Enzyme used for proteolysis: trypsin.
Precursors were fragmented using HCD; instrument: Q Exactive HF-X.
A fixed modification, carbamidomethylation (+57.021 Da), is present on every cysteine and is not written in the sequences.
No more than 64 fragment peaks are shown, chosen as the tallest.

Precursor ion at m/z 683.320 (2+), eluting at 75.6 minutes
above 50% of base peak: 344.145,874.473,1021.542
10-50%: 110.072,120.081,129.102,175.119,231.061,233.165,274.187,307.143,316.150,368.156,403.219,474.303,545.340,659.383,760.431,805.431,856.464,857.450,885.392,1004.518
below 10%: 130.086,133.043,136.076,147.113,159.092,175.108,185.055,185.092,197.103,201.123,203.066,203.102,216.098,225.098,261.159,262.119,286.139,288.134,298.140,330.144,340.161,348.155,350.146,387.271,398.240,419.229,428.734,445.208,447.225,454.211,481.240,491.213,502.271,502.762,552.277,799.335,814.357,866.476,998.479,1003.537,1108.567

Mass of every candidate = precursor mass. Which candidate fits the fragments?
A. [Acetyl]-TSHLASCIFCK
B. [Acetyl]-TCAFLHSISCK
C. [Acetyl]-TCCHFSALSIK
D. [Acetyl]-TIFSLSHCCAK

Answer: A ([Acetyl]-TSHLASCIFCK). Number of matched b and y ions: 10 for A, 2 for B, 1 for C and 1 for D.

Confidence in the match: 0.99
Marked peaks:
- Imm-H, 110.072
- Imm-F, 120.081
- y1-H2O, 129.102
- y1-NH3, 130.086
- Imm-C(cam), 133.043
- y1, 147.113
- a2, 203.102
- y2, 307.143
- a3, 340.161
- b3-H2O, 350.146
- b3, 368.156
- y3, 454.211
- b4, 481.240
- b5, 552.277
- b7, 799.335
- y6, 814.357
- y7, 885.392
- y8, 998.479
Probably mixed in: DDLFNTNASIVR (2+, m/z 682.84): y1 175.119, b2 231.061, y2 274.187, b3 344.145, y3 387.271, y4 474.303, b4 491.213, y5 545.340, y6 659.383, y7 760.431, y8 874.473, y9 1021.542